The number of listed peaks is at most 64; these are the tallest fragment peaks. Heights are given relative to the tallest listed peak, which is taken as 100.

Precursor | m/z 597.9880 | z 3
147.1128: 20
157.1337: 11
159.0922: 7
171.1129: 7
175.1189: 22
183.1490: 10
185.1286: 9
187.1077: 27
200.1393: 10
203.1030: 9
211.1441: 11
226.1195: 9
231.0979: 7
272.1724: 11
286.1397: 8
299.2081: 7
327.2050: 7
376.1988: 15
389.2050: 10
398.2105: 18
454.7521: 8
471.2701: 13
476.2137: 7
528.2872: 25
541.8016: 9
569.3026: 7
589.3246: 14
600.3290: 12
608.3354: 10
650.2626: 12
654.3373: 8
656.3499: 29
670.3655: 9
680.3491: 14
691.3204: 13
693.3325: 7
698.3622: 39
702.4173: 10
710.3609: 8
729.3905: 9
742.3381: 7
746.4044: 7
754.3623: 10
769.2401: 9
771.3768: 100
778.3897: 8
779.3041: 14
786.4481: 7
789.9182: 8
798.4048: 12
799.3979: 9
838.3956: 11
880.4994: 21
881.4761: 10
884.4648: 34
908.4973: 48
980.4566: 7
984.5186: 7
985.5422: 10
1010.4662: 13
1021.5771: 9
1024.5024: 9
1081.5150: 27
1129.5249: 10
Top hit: TARPGGGTPLLN[Deamidated]GAGPGAAR (confidence 90%)
Monoisotopic mass: 1790.9387 Da
Error: +1.9 ppm
Explained intensity: 53%
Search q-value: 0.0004
Taxon: Homo sapiens
Order not shown by the fragments: T1-T8, G13-A14, P16-A19
Peaks accounted for:
  175.12 y1
  471.27 y5
  528.29 y6
  656.35 y8
  771.38 y9
  884.46 y10
  698.36 b8
  398.21 b9++
  908.50 b10
  454.75 b10++
  1021.58 b11
  754.36 y9-NH3
  589.32 y13-H2O++
  680.35 b8-H2O
  778.39 b9-NH3
  389.21 b9-H2O++
  729.39 b17-H2O++
  670.37 a8
  880.50 a10
  183.15 internal PL-CO
  211.14 internal PL
  226.12 internal AGP
  286.14 internal LN[Deamidated]G

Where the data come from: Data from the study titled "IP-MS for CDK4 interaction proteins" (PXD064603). Derived from Homo sapiens. Proteins were proteolysed with trypsin. Fragmentation by HCD; spectra measured on Orbitrap Fusion Lumos.